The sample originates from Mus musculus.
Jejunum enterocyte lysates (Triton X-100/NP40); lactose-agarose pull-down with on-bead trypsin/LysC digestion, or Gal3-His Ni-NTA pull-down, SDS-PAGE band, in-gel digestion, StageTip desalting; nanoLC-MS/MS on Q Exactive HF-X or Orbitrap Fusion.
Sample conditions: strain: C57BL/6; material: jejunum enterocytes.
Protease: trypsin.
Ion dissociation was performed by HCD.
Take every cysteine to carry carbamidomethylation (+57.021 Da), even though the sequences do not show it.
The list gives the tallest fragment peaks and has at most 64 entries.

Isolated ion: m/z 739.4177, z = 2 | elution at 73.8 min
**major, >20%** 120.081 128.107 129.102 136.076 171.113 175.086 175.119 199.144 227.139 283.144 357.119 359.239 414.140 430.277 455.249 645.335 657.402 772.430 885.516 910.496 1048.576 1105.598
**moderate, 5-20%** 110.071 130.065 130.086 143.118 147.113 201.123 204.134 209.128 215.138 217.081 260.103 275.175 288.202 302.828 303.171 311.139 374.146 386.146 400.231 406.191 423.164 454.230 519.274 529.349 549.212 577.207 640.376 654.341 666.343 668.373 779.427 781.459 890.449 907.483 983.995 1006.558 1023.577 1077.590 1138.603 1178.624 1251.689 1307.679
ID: [Acetyl]-LALDIEITTYRK
ID confidence: medium, 65%
Precursor neutral mass: 1476.821 Da
Labelled peaks:
a1: 128.107
y1-H2O: 129.102
y1-NH3: 130.086
imm. Y: 136.076
y1: 147.113
a2: 199.144
b2-H2O: 209.128
b2: 227.139
b4: 455.249
y5: 668.373
y6: 781.459
y7: 910.496
y8-NH3: 1006.558
y8: 1023.577
y9: 1138.603
y10: 1251.689